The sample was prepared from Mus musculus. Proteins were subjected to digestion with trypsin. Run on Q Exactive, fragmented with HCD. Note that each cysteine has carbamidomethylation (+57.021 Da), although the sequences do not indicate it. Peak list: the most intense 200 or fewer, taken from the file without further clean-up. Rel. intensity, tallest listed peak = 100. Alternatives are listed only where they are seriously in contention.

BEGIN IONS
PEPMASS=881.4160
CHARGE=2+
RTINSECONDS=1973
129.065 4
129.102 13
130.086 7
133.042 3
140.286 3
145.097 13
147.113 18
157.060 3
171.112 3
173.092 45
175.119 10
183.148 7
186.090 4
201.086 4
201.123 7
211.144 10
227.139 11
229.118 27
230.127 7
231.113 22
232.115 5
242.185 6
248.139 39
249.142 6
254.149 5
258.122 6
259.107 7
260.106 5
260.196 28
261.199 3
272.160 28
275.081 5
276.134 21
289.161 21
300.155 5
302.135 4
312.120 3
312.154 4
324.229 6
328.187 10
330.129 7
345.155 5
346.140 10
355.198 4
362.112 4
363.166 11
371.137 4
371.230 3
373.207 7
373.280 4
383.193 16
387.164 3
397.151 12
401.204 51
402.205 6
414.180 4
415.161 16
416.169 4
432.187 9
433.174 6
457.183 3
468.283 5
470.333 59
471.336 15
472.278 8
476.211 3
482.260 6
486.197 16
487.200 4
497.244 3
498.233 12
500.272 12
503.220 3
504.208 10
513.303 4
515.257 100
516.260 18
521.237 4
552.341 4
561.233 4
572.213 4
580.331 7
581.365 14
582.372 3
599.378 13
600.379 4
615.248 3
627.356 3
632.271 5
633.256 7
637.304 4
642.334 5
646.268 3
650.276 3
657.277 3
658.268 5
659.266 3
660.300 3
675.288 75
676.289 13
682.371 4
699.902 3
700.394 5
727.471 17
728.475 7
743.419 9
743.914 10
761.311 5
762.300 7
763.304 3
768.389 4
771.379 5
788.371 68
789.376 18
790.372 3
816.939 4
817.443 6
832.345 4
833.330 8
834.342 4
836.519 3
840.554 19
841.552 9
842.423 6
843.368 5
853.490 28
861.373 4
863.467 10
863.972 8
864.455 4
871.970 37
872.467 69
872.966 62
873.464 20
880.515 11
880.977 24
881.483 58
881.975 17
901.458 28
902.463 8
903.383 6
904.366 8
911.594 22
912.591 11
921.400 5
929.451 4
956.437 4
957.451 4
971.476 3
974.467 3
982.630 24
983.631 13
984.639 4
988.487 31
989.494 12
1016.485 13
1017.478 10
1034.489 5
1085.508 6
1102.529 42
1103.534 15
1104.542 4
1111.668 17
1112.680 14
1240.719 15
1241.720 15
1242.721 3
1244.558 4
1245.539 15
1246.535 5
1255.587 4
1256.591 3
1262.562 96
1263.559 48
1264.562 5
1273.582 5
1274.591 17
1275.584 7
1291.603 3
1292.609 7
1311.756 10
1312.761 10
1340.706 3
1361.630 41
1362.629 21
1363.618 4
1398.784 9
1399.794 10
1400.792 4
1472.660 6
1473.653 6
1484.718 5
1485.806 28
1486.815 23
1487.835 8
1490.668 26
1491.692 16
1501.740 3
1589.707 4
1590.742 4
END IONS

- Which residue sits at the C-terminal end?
  Arginine (R).

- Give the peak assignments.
  133.042 -> imm C(cam); 145.097 -> a2; 171.112 -> internal AV; 173.092 -> b2; 175.119 -> y1; 201.123 -> internal SI; 229.118 -> internal VE; 254.149 -> b3-H2O; 260.106 -> internal VC; 272.160 -> b3; 275.081 -> internal CN; 289.161 -> y2; 300.155 -> internal AVE; 328.187 -> internal VEV; 362.112 -> internal CNS; 373.207 -> a4; 383.193 -> b4-H2O; 401.204 -> b4; 402.205 -> b4 M+1; 472.278 -> a5; 482.260 -> b5-H2O; 497.244 -> y4-H2O; 498.233 -> y4-NH3; 500.272 -> b5; 515.257 -> y4; 516.260 -> y4 M+1; 657.277 -> y5-H2O; 660.300 -> b6; 675.288 -> y5; 676.289 -> y5 M+1; 788.371 -> y6; 789.376 -> y6 M+1; 790.372 -> y6 M+2; 843.368 -> b8-H2O; 861.373 -> b8; 901.458 -> y7; 902.463 -> y7 M+1; 974.467 -> b9; 988.487 -> y8; 989.494 -> y8 M+1; 1085.508 -> y9-NH3; 1102.529 -> y9; 1103.534 -> y9 M+1; 1104.542 -> y9 M+2; 1244.558 -> y10-H2O; 1245.539 -> y10-NH3; 1246.535 -> y10-NH3 M+1; 1262.562 -> y10; 1263.559 -> y10 M+1; 1264.562 -> y10 M+2; 1361.630 -> y11; 1362.629 -> y11 M+1; 1472.660 -> y12-H2O; 1473.653 -> y12-H2O M+1; 1490.668 -> y12

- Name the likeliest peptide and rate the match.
  TAVEVCNSILCPENR (0.99)
Probably co-isolated: QFSSAEEAALKEPIIK, charge 2, m/z 880.98; its peaks: 147.113 -> y1; 260.196 -> y2; 276.134 -> b2; 363.166 -> b3; 373.280 -> y3; 470.333 -> y4; 521.237 -> b5; 599.378 -> y5; 650.276 -> b6; 727.471 -> y6; 840.554 -> y7; 911.594 -> y8; 921.400 -> b9; 982.630 -> y9; 1111.668 -> y10; 1240.719 -> y11; 1311.756 -> y12; 1398.784 -> y13; 1485.806 -> y14